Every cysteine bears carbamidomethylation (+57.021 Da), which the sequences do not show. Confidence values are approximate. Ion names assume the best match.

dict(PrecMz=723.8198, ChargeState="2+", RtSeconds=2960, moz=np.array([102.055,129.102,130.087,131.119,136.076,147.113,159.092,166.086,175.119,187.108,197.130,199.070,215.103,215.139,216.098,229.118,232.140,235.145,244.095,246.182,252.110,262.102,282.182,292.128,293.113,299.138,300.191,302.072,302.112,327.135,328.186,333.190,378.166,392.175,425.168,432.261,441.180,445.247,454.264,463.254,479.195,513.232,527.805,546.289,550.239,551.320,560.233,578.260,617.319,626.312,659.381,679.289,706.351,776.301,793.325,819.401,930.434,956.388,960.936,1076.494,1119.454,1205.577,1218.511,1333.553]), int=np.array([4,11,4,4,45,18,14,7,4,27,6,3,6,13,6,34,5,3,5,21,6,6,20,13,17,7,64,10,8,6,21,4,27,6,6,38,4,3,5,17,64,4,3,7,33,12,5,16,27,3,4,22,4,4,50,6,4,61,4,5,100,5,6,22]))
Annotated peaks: 175.119: y1 +R, 232.140: y2 +G, 392.175: y3 +C, 479.195: y4 +S, 550.239: y5 +A, 679.289: y6 +E, 793.325: y7 +N, 956.388: y8 +Y, 1119.454: y9 +Y, 560.233: y9^2+, 1218.511: y10 +V, 1333.553: y11 +N(+0.98), 229.118: b2 +IN(+0.98), 328.186: b3 +V, 776.301: y7-17, 300.191: a3, 187.108: internal N(+0.98)V-28, 215.103: internal N(+0.98)V, 216.098: internal NE-28, 244.095: internal NE, 299.138: internal YY-28, 327.135: internal YY, 378.166: internal N(+0.98)VY, 441.180: internal YYN, 102.055: Imm-E, 136.076: Imm-Y
ID: IN(+0.98)VYYNEASCGR
Probability correct: 99%
Modified residues: deamidation on N2; Formula: C61H91N17O22S; Matched intensity: 64%; Bonds covered: 11 of 11; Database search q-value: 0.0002; Precursor neutral mass: 1445.625 Da; Order taken from the database: none

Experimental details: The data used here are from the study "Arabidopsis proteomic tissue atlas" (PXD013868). Species: Arabidopsis thaliana. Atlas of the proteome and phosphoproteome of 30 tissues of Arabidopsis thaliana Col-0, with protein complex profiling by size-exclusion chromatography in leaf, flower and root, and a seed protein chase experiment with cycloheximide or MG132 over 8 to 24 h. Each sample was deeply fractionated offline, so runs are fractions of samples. The sample: strain: Columbia-0; genotype: wild type. Enzyme used for proteolysis: trypsin. Setup: Q Exactive HF, HCD.